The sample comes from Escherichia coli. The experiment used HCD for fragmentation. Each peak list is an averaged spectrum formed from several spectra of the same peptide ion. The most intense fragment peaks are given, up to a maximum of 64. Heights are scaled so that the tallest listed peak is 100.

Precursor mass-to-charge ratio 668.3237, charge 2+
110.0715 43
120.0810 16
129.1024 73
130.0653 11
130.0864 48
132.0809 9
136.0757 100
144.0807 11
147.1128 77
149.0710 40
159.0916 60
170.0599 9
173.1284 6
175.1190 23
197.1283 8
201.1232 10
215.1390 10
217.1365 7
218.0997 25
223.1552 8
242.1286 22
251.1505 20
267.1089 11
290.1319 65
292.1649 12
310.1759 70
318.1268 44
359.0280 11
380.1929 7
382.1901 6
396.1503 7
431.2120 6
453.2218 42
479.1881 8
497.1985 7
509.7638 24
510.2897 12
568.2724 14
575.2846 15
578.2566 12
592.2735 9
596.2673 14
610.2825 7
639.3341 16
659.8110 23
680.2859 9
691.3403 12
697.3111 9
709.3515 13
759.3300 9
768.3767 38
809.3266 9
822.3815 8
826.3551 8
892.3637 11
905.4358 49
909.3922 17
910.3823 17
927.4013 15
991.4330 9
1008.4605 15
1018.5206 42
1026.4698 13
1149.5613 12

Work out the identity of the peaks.
immonium H at 110.0715, y1-H2O at 129.1024, y1-NH3 at 130.0864, immonium Y at 136.0757, y1 at 147.1128, immonium W at 159.0916, int TV-CO at 173.1284, int TV at 201.1232, int LH-CO at 223.1552, int LH at 251.1505, int HE at 267.1089, a2 at 290.1319, y2-H2O at 292.1649, y2 at 310.1759, b2 at 318.1268, int LHE at 380.1929, int MLH at 382.1901, int HEE at 396.1503, b3 at 431.2120, y7 2+ at 453.2218, int HEET at 497.1985, y8 2+ at 509.7638, y4 at 510.2897, b4 at 568.2724, y9 2+ at 575.2846, y5 at 639.3341, precursor-NH3 2+ at 659.8110, b5 at 697.3111, y6 at 768.3767, b6 at 826.3551, y7 at 905.4358, b7-H2O at 909.3922, b7-H2O isotope at 910.3823, b7 at 927.4013, b8-H2O at 1008.4605, y8 at 1018.5206, b8 at 1026.4698, y9 at 1149.5613

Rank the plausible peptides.
WMLHEETVYK, probability 0.99

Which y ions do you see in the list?
y1, y2, y4, y5, y6, y7, y8 and y9.

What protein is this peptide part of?
Acid stress chaperone HdeB (hdeB, P0AET2), residues 56 to 65.

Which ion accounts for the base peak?
It is immonium Y at m/z 136.0757: the immonium ion of tyrosine.

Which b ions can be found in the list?
b2, b3, b4, b5, b6, b7 and b8.